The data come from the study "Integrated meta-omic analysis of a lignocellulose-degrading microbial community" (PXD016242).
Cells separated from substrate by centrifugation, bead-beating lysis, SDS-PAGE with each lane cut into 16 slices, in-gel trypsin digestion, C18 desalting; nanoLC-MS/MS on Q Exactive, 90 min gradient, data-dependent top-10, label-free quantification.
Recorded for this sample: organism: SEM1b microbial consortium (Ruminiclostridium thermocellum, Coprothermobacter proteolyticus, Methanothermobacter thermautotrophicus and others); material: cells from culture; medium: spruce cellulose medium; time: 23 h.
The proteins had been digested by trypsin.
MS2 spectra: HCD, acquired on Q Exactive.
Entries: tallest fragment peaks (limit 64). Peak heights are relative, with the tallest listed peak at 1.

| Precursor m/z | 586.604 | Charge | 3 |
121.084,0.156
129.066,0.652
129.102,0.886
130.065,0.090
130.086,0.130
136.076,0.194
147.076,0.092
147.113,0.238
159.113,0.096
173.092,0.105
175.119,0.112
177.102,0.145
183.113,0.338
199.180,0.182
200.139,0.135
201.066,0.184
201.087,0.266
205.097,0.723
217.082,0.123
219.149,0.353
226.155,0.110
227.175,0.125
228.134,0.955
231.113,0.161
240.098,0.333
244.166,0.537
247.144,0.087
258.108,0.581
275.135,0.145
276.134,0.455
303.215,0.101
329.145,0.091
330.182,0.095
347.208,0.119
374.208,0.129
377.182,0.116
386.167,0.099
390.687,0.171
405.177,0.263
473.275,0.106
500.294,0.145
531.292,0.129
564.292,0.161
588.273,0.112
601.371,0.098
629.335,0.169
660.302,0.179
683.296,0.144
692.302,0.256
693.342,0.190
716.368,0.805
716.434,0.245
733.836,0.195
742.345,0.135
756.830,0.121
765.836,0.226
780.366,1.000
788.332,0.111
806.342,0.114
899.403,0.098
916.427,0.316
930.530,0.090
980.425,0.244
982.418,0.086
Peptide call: AGVFGAEQW[+31.9898]SENM[+15.9949]RK [probable, 85%] or something else [outside chance, 15%]
Mods: dioxidation on W9 and oxidation on M13 | Elemental formula: C74H112N22O26S | Theoretical neutral mass: 1756.7839 Da | Share of listed intensity explained: 59% | Bond coverage: 7 of 14 | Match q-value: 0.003 | Source protein: Phenylacetate-coenzyme A ligase (Cthe_0615, A3DD21) | Residues: 207-221 | Species: Acetivibrio thermocellus | Measured neutral mass: 1756.790 Da | Residues whose order the peaks leave open: A1-G2, G5-W9, S10-E11, N12-M13
Interpreted peaks:
147.113 → y1
303.215 → y2
564.292 → y4
780.366 → y6
390.687 → y6++
692.302 → y11++
765.836 → y12++
129.066 → b2
228.134 → b3
806.342 → b14++
129.102 → y1-H2O
130.086 → y1-NH3
500.294 → y4-CH4SO
629.335 → y5-CH4SO
716.368 → y6-CH4SO
980.425 → y7-H2O
660.302 → y11-CH4SO++
683.296 → y11-H2O++
733.836 → y12-CH4SO++
756.830 → y12-H2O++
742.345 → b8-H2O
200.139 → a3
240.098 → internal GAE-H2O
258.108 → internal GAE
276.134 → internal FGA
329.145 → internal AEQ
386.167 → internal GAEQ
405.177 → internal FGAE